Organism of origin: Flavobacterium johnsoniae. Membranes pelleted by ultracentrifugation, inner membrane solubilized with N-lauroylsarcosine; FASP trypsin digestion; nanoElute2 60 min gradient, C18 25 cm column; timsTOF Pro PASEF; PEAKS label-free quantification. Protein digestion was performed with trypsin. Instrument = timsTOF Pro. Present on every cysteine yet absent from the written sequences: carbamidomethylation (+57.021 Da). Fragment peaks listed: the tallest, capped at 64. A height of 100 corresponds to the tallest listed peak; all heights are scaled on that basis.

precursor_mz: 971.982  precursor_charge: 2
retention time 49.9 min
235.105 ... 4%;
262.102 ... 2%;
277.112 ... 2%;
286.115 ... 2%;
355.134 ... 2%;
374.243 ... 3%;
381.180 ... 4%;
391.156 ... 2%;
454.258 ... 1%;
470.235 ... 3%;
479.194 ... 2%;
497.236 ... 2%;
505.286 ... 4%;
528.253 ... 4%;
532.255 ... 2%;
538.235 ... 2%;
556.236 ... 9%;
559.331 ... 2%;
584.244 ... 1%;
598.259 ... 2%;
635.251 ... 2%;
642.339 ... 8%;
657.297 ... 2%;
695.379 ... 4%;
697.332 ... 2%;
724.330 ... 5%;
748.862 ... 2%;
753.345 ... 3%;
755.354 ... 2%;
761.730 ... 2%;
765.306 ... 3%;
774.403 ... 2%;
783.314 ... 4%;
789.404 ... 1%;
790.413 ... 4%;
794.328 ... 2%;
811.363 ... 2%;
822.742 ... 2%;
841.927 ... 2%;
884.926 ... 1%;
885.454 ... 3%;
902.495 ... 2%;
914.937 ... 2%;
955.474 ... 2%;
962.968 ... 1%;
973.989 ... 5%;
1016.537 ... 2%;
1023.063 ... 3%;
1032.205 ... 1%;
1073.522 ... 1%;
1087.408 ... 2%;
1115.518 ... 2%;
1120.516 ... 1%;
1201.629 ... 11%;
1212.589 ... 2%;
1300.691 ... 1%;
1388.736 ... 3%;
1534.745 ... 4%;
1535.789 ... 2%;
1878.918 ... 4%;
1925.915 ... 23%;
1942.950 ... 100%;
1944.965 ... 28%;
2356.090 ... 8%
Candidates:
1. SSSFFSVNANLFHMNLK, probability 99%
Mods: none
Molecular formula: C88H131N23O25S
Bond coverage: 10 of 16
Protein: Outer membrane receptor proteins, mostly Fe transport (SAMN05444388_101690, A0A1M5H4G5)
Position in protein: 686-702
Organism: Flavobacterium johnsoniae
Precursor neutral mass: 1941.949 Da
Cleavage: one end was not made by the enzyme
Order taken from the database: N8-A9, N15-K17
Peak identities:
374.243 y3
505.286 y4
642.339 y5
789.404 y6
902.495 y7
1016.537 y8
1201.629 y10
1300.691 y11
262.102 b3
556.236 b5
885.454 y7-17
391.156 b4-18
538.235 b5-18
724.330 b7-18
962.968 parent-18^2
1942.950 parent